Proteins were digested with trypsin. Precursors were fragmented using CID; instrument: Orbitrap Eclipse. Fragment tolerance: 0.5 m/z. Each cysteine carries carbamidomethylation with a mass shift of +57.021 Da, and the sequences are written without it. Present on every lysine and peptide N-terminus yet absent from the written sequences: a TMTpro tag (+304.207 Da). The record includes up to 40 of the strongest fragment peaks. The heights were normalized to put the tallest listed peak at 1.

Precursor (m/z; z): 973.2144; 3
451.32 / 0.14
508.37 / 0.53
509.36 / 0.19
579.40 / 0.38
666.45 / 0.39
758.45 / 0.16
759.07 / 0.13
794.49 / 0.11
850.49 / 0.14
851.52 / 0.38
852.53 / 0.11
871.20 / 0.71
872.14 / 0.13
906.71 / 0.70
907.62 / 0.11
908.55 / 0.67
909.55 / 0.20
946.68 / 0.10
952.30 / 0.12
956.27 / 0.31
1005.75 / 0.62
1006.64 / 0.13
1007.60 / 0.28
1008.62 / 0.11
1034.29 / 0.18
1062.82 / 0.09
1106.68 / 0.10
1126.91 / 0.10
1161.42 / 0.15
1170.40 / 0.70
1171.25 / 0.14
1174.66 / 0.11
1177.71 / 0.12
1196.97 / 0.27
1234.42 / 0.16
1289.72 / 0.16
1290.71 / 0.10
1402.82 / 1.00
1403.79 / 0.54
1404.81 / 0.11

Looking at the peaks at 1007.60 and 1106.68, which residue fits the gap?
Observed difference: 99.08. Matching residue: valine (V). Residue mass: 99.07.

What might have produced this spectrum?
SAIGQNADLDLPQIAVVGGQSAGK (very high, 99%)

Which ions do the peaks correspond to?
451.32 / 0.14 y1
508.37 / 0.53 y2
509.36 / 0.19 y2 M+1
579.40 / 0.38 y3
666.45 / 0.39 y4
758.45 / 0.16 y13^2
759.07 / 0.13 unknown
794.49 / 0.11 y5
850.49 / 0.14 unknown
851.52 / 0.38 y6
852.53 / 0.11 y6 M+1
871.20 / 0.71 b14^2
872.14 / 0.13 unknown
906.71 / 0.70 b15^2
907.62 / 0.11 unknown
908.55 / 0.67 y7
909.55 / 0.20 y7 M+1
946.68 / 0.10 b7
952.30 / 0.12 unknown
956.27 / 0.31 b16^2
1005.75 / 0.62 b17^2
1006.64 / 0.13 unknown
1007.60 / 0.28 y8
1008.62 / 0.11 y8 M+1
1034.29 / 0.18 b18^2
1062.82 / 0.09 b19^2
1106.68 / 0.10 y9
1126.91 / 0.10 b20^2
1161.42 / 0.15 b21-18^2
1170.40 / 0.70 b21^2
1171.25 / 0.14 unknown
1174.66 / 0.11 b9
1177.71 / 0.12 y10
1196.97 / 0.27 unknown
1234.42 / 0.16 b23^2
1289.72 / 0.16 b10
1290.71 / 0.10 unknown
1402.82 / 1.00 b11
1403.79 / 0.54 b11 M+1
1404.81 / 0.11 unknown

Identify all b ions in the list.
b7, b9, b10, b11, b14, b15, b16, b17, b18, b19, b20, b21 and b23.